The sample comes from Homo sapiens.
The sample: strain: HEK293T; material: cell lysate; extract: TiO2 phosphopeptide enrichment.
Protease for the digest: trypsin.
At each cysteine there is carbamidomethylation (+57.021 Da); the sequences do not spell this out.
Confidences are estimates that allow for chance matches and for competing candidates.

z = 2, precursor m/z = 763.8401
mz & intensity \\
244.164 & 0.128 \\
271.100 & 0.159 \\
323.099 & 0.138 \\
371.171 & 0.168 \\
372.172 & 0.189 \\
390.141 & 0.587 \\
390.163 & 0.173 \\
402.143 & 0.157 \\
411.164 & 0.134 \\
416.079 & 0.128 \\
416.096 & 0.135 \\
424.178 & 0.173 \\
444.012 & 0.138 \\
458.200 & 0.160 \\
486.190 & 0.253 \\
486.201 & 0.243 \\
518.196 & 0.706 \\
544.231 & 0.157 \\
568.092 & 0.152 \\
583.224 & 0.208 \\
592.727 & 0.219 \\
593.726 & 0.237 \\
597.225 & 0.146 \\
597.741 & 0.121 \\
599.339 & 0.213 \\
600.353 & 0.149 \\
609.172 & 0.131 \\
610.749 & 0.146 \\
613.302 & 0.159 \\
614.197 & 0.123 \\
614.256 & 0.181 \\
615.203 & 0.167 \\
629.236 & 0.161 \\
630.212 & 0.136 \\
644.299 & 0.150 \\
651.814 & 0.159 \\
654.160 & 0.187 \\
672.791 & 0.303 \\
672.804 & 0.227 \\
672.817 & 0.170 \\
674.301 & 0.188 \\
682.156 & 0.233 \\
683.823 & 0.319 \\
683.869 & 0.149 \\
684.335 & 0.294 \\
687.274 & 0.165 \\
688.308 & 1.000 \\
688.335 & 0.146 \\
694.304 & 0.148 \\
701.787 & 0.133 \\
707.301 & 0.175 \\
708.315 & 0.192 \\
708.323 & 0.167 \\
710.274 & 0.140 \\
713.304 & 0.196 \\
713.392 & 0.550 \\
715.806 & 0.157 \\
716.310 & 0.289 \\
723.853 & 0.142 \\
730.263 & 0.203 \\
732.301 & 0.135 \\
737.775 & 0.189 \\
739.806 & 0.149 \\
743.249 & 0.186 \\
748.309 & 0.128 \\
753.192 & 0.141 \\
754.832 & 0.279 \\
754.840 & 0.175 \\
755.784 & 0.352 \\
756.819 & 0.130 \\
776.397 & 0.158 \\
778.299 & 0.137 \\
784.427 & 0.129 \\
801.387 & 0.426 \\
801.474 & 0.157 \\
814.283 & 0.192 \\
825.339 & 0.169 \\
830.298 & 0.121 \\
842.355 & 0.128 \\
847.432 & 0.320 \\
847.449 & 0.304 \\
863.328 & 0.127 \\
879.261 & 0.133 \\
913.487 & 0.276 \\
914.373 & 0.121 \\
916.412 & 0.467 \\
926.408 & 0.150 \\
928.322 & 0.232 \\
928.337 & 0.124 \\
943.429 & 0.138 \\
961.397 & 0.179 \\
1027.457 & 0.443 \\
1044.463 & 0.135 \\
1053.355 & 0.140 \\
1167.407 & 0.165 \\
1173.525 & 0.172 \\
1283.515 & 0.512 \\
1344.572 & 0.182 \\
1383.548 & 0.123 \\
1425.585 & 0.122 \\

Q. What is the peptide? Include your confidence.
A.
1) CPLY[Phospho]EANGQAVPK (secure, 99%)

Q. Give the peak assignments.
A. 713.392: y7, 1283.515: b11, 683.823: y12^2, 754.832: precursor-H2O^2, 913.487: y9, 928.322: b7, 814.283: b6, 743.249: b5, 371.171: b3, 1167.407: b10-NH3, 784.427: y8, 244.164: y2, 614.197: b4

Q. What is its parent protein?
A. Lysine-specific histone demethylase 1A (KDM1A, O60341), residues 360 to 372.

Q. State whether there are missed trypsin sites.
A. No.